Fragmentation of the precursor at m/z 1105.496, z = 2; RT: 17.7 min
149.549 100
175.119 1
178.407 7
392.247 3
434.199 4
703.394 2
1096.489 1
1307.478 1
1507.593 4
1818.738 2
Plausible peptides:
- (+304.21)-SPVDSLSSC(+57.02)SSSYDGSDR	90%
Mods: a TMTpro tag on the N-terminus and carbamidomethylation on C9 | Chemical formula: C82[13C]7H141N23[15N]2O38S | Theoretical neutral mass: 2208.9766 Da | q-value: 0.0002 | Protein's organism: Homo sapiens | Observed mass: 2208.977 Da
Peak annotations: {"y1": 175.119, "y4": 434.199, "y12": 1307.478, "y14": 1507.593, "y17": 1818.738, "b1": 392.247, "b4": 703.394, "prec-H2O²⁺": 1096.489}

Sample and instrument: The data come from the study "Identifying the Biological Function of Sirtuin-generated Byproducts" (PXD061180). Sample from Homo sapiens. Protease used: trypsin. Fragmentation: HCD; instrument: Orbitrap Fusion Lumos.